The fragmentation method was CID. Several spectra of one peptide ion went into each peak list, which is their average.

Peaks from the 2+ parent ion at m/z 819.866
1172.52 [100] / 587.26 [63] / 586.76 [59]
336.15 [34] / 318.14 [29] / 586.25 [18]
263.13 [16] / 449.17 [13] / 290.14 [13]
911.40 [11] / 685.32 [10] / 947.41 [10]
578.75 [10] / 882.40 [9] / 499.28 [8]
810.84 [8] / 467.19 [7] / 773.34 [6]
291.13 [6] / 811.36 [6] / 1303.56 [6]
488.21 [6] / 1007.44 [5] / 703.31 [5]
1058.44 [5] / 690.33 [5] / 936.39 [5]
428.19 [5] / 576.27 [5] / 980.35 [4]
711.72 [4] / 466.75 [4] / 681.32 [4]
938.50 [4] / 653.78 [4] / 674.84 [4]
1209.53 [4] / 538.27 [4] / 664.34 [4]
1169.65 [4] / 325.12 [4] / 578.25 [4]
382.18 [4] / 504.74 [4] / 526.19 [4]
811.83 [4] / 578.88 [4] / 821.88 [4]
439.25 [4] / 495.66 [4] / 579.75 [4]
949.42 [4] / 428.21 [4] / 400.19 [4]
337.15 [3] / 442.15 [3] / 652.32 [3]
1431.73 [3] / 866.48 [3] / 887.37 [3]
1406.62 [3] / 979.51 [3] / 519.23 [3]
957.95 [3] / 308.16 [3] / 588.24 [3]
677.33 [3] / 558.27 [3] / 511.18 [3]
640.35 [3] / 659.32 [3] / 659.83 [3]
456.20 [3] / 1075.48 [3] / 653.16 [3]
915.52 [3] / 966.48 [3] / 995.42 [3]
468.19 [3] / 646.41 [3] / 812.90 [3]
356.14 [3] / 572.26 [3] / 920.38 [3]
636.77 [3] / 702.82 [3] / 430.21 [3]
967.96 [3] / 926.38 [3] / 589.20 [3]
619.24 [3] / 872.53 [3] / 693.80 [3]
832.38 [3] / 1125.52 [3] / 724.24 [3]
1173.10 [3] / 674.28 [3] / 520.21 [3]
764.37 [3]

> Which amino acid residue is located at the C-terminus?
Phenylalanine (F).

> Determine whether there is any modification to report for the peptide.
No modification to report.

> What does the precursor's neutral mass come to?
By the relation M = (m/z − 1.00728) × 2, M is 1637.717 Da.

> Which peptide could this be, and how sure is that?
SFTMPQDFVADHPF
How sure: 0.99

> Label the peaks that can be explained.
263.13: y2 +PF, 400.19: y3 +H, 586.25: y5 +AD, 685.32: y6 +V, 832.38: y7 +F, 947.41: y8 +D, 1075.48: y9 +Q, 1172.52: y10 +P, 586.76: y10++, 1303.56: y11 +M, 702.82: y12++ +T, 336.15: b3 +SFT, 467.19: b4 +M, 382.18: y3-H2O, 1058.44: y9-NH3, 578.25: y10-NH3++, 693.80: y12-H2O++, 318.14: b3-H2O, 449.17: b4-H2O, 674.28: b6-H2O, 936.39: b8-H2O, 308.16: a3, 810.84: parent-H2O++, 811.36: parent-NH3++, 488.21: PQDF internal, 337.15: b3 13C, 468.19: b4 13C, 587.26: y10++ 13C

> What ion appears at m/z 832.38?
m/z 832.38 is y7: the last 7 residues (FVADHPF), charge 1+.

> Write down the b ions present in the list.
b3 and b4.